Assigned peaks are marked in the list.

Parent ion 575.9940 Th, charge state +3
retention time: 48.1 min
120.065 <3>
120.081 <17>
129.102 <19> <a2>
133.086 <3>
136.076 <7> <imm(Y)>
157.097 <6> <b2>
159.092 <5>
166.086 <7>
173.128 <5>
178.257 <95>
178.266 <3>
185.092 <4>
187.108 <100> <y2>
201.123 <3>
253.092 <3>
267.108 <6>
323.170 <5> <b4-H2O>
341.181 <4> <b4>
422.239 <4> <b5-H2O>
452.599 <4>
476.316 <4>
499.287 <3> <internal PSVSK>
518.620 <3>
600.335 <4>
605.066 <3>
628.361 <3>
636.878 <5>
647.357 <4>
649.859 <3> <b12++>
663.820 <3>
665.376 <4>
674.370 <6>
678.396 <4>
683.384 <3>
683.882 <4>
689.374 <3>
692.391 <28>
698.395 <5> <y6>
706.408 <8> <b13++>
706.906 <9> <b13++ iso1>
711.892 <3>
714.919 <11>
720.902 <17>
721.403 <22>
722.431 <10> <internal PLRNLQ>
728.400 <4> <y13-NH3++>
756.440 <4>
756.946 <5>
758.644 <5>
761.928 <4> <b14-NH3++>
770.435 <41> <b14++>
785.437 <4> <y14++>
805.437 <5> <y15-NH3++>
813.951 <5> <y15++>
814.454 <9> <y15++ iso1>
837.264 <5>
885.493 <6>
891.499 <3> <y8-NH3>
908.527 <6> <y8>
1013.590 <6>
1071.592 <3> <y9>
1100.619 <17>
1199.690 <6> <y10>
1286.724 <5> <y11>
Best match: VGPSVSKYPLRNLQPA
Match probability: 0.99
Also possible: none
PTMs: none
Monoisotopic mass: 1724.9574 Da
Precursor mass error: +1.6 ppm
Share of listed intensity explained: 45%
Bonds covered: 11 of 15
Protein's organism: Homo sapiens
Observed mass: 1724.960 Da

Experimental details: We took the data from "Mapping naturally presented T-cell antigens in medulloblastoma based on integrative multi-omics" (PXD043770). Organism: Homo sapiens. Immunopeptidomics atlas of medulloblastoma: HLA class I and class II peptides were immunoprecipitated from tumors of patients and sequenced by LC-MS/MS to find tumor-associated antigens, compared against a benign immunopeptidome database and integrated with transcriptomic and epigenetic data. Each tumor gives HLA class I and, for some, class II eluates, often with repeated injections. Recorded for this sample: material: brain tumor tissue; clinical group: medulloblastoma; extract: HLA class II immunoprecipitation (Tü39 and L243). No protease was added before measurement. Mass spectrometer Orbitrap Fusion Lumos, fragmentation HCD.